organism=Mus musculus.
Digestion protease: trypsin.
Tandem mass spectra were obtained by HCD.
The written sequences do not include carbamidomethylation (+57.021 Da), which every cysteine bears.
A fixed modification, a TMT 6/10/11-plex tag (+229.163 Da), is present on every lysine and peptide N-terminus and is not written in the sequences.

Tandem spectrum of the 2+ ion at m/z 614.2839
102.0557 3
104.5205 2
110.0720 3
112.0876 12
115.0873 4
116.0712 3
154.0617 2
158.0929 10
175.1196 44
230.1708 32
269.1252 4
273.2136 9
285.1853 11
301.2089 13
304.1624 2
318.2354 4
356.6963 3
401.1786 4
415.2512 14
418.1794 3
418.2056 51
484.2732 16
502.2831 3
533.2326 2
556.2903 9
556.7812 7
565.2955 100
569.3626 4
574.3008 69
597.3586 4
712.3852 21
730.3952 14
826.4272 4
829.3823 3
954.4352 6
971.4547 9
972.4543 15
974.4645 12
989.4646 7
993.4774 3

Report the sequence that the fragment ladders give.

The precursor ion (m/z 614.2839, charge 2+) has a neutral mass of 1226.553 Da.

Series: y; read from: C-terminus; start: water plus a proton (19.018):
y1 175.1196: +156.1018 = R
y2 304.1624: +129.0428 = E
y3 418.2056: +114.0432 = N
y4 533.2326: +115.0270 = D
Last y ion to MH+: 694.33 = a stretch of undetermined residues

b series | from N-terminus | start H+ (1.007):
b1 301.2089: +300.2016 = A with the terminal +229.16
b2 415.2512: +114.0423 = N

Joining the ladders at b 415.2512 and y 533.2326: 280.08 = a stretch of undetermined residues

Sequence with mass gaps: AN<280.08>DNER.

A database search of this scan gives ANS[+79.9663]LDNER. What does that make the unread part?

The gap of 280.08 is S[+79.9663]L, calculated 280.082.
Peptide mass: 1226.550 Da (calculated).

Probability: 99%
Fragment assignments:
mz,ion
102.0557,E immonium
112.0876,R-NH3 immonium
158.0929,y1-NH3+
175.1196,y1+
230.1708,cleaved tag
273.2136,a1+
301.2089,b1+
304.1624,y2+
401.1786,y3-NH3+
415.2512,b2+
418.2056,y3+
484.2732,b3-H3PO4+
533.2326,y4+
565.2955,p-H3PO4++
597.3586,b4-H3PO4+
712.3852,b5-H3PO4+
826.4272,b6-H3PO4+
829.3823,y7-H3PO4+